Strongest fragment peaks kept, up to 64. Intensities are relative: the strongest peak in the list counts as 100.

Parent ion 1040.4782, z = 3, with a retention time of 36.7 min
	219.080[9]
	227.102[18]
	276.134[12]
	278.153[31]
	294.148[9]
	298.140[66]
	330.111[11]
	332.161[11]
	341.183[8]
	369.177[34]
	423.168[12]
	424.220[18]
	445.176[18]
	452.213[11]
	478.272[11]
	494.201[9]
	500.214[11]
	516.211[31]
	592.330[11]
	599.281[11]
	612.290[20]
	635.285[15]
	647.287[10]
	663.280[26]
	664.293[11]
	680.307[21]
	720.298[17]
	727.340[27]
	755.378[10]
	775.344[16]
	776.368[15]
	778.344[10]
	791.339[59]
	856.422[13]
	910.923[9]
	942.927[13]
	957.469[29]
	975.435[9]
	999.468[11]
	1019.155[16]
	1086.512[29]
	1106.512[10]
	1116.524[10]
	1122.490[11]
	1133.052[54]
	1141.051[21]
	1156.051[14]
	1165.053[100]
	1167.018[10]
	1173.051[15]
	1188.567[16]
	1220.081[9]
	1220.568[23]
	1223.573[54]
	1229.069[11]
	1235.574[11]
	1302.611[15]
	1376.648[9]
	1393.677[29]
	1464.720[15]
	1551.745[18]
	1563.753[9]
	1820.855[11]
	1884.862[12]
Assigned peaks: y2 +MK 278.153, y4 +SI 478.272, y6 +YN 755.378, y7 +T 856.422, y8 +T 957.469, y9 +E 1086.512, y10 +H 1223.573, y10^2+ 612.290, y12 +GI 1393.677, y13 +A 1464.720, y14 +S 1551.745, y17 +GM(ox)E 1884.862, y17^2+ 942.927, y18^2+ +L 999.468, y20^2+ +SF 1116.524, y21^2+ +P 1165.053, y22^2+ +Q 1229.069, y23^2+ +F 1302.611, b3 +APE 298.140, b4 +A 369.177, b5 +M(ox) 516.211, b6 +F 663.280, b7 +Q 791.339, b10 +PSF 1122.490, b11 +L 1235.574, y12-17 1376.648, y17-64 1820.855, y17-64^2+ 910.923, y21-64^2+ 1133.052, y22-17^2+ 1220.568, b5-64 452.213, b6-64 599.281, b7-64 727.340, a4 341.183, a6 635.285, internal AM(ox) 219.080, internal PE 227.102, internal FQ 276.134, internal PSF 332.161, internal M(ox)FQ 423.168, internal PEAM(ox) 445.176, internal PEAM(ox)FQ 720.298
Best hit: APEAM(ox)FQPSFLGM(ox)ESAGIHETTYNSIMK, 99%
Mods: oxidation on M5 and oxidation on M13
Formula: C136H207N33O45S3
Precursor mass error: +1.3 ppm
Intensity explained: 77%
Backbone bonds with an ion: 18 of 27
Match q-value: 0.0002

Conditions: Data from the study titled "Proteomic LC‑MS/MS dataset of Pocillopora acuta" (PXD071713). This one is from Pocillopora acuta. The sample: material: whole larvae (pool of 10); time: planula larva. For digestion, trypsin was used. Tandem mass spectra were obtained on Q Exactive HF by means of HCD fragmentation.